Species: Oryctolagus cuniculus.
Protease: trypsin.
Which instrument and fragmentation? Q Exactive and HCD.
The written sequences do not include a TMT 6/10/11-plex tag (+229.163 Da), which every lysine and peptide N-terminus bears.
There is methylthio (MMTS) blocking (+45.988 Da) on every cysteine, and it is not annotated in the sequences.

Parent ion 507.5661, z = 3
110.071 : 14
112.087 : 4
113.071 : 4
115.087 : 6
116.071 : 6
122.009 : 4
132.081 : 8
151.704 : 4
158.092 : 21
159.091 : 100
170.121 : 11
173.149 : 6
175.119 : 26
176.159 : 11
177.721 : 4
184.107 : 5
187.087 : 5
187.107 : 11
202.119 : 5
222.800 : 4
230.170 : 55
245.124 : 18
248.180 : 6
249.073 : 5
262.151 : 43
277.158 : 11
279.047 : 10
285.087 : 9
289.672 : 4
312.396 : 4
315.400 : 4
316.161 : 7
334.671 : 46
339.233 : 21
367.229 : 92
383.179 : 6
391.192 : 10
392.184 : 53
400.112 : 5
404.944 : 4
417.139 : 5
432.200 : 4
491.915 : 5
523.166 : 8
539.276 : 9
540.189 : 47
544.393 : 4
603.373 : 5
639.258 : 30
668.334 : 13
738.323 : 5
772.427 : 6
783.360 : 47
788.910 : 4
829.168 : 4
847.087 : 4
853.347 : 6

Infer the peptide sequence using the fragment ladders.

Since the precursor at m/z 507.5661 has charge 3+, its neutral mass is 1519.676 Da.

Starting from water plus a proton (19.018), the y series reads from the C-terminus:
y1 175.119: +156.101 = R
y2 262.151: +87.032 = S
y3 391.192: +129.041 = E
y4 540.189: +148.997 = C(+45.99)
y5 639.258: +99.069 = V
y6 738.323: +99.065 = V
y7 853.347: +115.024 = D
What remains between the final y ion and the whole peptide (MH+)? 667.34 = an unassigned stretch

From the N-terminus, the b series, with one proton (1.007) as its origin:
b1 367.229: +366.222 = H with the terminal +229.16
b3 668.334: +301.105 = a mass that would fit D + W
b4 783.360: +115.026 = D

So far the sequence reads H<301.105>DVVCESR, with masses in place of the unread parts.

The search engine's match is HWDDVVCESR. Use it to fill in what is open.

Gap 301.105 -> WD (301.106)
The whole peptide comes to 1519.675 Da, against 1519.676 measured.

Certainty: 99%
Peak labels:
y1: 175.119
y2: 262.151
y3: 391.192
y4: 540.189
y5: 639.258
y6: 738.323
y7: 853.347
b1: 367.229
b2++: 277.158
b3: 668.334
b3++: 334.671
b4: 783.360
b4++: 392.184
y1-NH3: 158.092
y2-NH3: 245.124
y4-NH3: 523.166
b4-H2O++: 383.179
a1: 339.233
internal VC: 249.073
internal CE: 279.047
internal WDD: 417.139
H immonium: 110.071
R-NH3 immonium: 112.087
W immonium: 159.091
tag ion: 230.170